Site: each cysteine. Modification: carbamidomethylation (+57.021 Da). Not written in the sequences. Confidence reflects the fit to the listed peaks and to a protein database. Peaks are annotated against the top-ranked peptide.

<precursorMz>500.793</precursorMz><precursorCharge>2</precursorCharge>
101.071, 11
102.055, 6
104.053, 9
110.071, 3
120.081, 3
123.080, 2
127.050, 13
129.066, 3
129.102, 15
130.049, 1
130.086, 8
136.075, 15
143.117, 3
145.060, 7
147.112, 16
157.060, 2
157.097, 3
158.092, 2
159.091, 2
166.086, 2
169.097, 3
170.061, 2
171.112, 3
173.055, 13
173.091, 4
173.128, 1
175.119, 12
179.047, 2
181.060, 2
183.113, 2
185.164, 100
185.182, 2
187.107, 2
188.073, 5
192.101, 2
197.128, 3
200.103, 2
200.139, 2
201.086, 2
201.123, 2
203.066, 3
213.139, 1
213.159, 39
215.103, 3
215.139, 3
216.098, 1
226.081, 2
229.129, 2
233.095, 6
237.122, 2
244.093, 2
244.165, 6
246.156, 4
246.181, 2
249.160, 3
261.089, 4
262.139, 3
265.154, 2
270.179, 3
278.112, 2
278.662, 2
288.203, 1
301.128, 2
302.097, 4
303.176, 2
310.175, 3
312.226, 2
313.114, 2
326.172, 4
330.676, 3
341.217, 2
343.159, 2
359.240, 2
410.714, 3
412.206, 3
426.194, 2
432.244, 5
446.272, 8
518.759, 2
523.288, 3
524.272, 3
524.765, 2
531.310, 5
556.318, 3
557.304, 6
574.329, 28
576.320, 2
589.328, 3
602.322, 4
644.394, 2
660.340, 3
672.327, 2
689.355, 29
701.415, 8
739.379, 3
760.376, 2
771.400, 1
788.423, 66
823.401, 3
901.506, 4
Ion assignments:
- Imm-Q, 101.071
- y1-NH3, 158.092
- internal-SI-CO, 173.128
- y1, 175.119
- internal-SI-H2O, 183.113
- a2, 185.164
- internal-VD-CO, 187.107
- internal-SI, 201.123
- b2, 213.159
- internal-VD, 215.103
- internal-QS, 216.098
- y2-NH3, 229.129
- internal-DQ, 244.093
- y2, 246.156
- y5-H2O²⁺, 278.662
- b3, 312.226
- internal-VDQ, 343.159
- y3, 359.240
- y4, 446.272
- y5-H2O, 556.318
- y5-NH3, 557.304
- y5, 574.329
- y6-NH3, 672.327
- y6, 689.355
- y7-NH3, 771.400
- y7, 788.423
- y8, 901.506
Assignment: VIVDQSIAR - 0.99
Modified residues: none
Calculated mass: 999.5713 Da
Explained intensity: 55%
Backbone bonds with an ion: 8 of 8
Precursor neutral mass: 999.571 Da
Residues whose order the peaks leave open: none

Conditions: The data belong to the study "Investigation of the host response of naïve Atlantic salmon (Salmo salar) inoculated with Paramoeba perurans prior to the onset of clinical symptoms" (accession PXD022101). The sample was sourced from Salmo salar. Serum diluted in Tris/SDS buffer, reduced with DTT, FASP clean-up, iodoacetamide alkylation, trypsin digestion, C18 StageTip desalting; 60 min C18 nanoLC gradient, Q Exactive data-dependent top-12 HCD, label-free. Sample details: material: blood serum. Peptides were produced with trypsin as the protease. The instrument was Q Exactive, and the fragmentation method was HCD.